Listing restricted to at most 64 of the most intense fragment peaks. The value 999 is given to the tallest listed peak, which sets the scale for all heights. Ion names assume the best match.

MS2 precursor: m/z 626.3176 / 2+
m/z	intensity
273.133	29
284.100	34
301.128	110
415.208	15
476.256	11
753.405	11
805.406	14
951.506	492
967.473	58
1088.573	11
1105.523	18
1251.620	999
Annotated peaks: y3 +HMK 415.208, y6 +QPL 753.405, y8 +PT 951.506, y8²⁺ 476.256, y9 +H 1088.573, b2 +YH 301.128, b9 1105.523, a2 273.133, precursor 1251.620
Proposed sequence: YHPTQPLHMK [99%]
Modified residues: none | Formula: C57H86N16O14S | Mass error: -1.9 ppm | Share of listed intensity explained: 94% | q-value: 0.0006 | Taxon: Mus musculus | Residues the ladder does not order: P3-T4, Q5-L7, H8-M9

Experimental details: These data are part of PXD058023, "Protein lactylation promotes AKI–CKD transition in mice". The biological source of the sample is Mus musculus. The sample: material: kidney. Cleavage enzyme: trypsin. Data were collected on timsTOF Pro. Peaks come from MaxQuant's processed lists, in which most multiply charged fragments are given as 1+.